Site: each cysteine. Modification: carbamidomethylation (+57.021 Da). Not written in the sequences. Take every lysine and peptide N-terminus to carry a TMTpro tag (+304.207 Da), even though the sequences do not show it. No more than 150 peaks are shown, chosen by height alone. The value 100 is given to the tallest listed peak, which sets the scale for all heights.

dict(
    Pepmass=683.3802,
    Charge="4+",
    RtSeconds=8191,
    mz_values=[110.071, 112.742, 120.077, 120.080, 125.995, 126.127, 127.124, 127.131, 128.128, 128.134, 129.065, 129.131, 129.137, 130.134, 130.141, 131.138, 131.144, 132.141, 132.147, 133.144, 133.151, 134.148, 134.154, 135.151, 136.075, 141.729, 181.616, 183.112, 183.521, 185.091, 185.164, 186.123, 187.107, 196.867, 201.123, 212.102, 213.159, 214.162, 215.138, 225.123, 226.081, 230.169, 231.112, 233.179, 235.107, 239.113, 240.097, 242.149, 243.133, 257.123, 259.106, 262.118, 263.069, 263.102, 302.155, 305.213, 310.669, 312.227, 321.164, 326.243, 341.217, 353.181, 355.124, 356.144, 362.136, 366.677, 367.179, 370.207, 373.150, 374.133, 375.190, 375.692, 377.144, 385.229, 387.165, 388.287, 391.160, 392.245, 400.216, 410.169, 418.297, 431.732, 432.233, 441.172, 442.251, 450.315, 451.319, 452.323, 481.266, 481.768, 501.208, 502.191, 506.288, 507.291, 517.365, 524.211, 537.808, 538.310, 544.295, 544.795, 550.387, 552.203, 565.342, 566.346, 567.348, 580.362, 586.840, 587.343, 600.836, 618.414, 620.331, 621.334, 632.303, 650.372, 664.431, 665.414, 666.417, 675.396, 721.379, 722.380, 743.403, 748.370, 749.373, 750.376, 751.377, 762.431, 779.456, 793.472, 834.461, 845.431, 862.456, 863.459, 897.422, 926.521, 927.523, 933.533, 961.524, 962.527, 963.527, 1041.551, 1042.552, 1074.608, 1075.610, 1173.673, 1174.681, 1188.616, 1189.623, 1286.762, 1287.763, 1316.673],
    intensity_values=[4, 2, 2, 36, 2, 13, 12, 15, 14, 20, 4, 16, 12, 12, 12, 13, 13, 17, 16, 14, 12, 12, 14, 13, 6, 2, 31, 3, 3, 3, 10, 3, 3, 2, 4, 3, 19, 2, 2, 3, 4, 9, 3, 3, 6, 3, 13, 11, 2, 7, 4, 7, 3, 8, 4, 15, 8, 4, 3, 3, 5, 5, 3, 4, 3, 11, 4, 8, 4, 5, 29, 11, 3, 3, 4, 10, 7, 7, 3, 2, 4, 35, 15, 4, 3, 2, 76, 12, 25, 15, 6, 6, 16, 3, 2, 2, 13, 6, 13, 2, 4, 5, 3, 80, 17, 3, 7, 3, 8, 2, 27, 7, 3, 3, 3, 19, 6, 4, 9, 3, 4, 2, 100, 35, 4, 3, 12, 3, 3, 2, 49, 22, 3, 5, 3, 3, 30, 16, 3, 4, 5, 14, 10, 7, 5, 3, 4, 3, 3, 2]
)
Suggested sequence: SNNEIVLVLQQFDFNVDK
Match confidence: very strong, 99%
Modified residues: only the fixed ones
Theoretical neutral mass: 2729.4885 Da
Error: +1.2 ppm
Share of listed intensity explained: 70%
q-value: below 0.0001
Protein: SPATS2-like protein (SPATS2L, Q9NUQ6)
Protein's organism: Homo sapiens
Observed mass: 2729.492 Da
Order taken from the database: none
Ions assigned: 749.373: b4, 566.346: y2, 451.319: y1, 862.456: b5, 120.080: imm F, 750.376: b4 iso1, 961.524: b6, 620.331: b3, 863.459: b5 iso1, 128.134: reporter, 665.414: y3, 213.159: int IV, 132.141: reporter, 567.348: y2 iso1, 506.288: b2, 132.147: reporter, 129.131: reporter, 962.527: b6 iso1, 305.213: whole tag, 127.131: reporter, 133.144: reporter, 128.128: reporter, 1074.608: b7, 134.154: reporter, 131.138: reporter, 126.127: reporter, 135.151: reporter, 131.144: reporter, 130.134: reporter, 130.141: reporter, 134.148: reporter, 127.124: reporter, 452.323: y1 iso1, 129.137: reporter, 133.151: reporter, 779.456: y4, 242.149: int LQ, 1075.610: b7 iso1, 185.164: int IV-28, 721.379: a4, 263.102: int FD, 370.207: int LQQ, 257.123: int QQ, 621.334: b3 iso1, 391.160: int QFD, 262.118: int FN, 392.245: b1, 1173.673: b8, 235.107: int FD-28, 666.417: y3 iso1, 1042.552: y6 iso1, 926.521: y5, 1174.681: b8 iso1, 341.217: int VLQ, 751.377: b4 iso2, 1041.551: y6, 312.227: int VLV, 1189.623: y7 iso1, 326.243: int IVL, 722.380: a4 iso1, 507.291: b2 iso1, 963.527: b6 iso2, 377.144: int DFN, 933.533: a6, 225.123: int EI-18, 1188.616: y7, 1287.763: b9 iso1, 834.461: a5, 927.523: y5 iso1, 762.431: y4-17, 1286.762: b9, 845.431: b5-17, 214.162: int IV iso1, 243.133: int EI, 410.169: int FDF, 1316.673: y8, 524.211: int FDFN, 215.138: int EI-28

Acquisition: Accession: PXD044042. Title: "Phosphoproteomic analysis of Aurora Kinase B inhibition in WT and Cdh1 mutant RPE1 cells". The material is from Homo sapiens. Conditions of this sample: strain: RPE1; material: cells; tmt mix: wild type and Cdh1 mutant, barasertib and untreated. Digestion of the proteins employed trypsin. Fragmentation was carried out by HCD, with Orbitrap Eclipse as the instrument.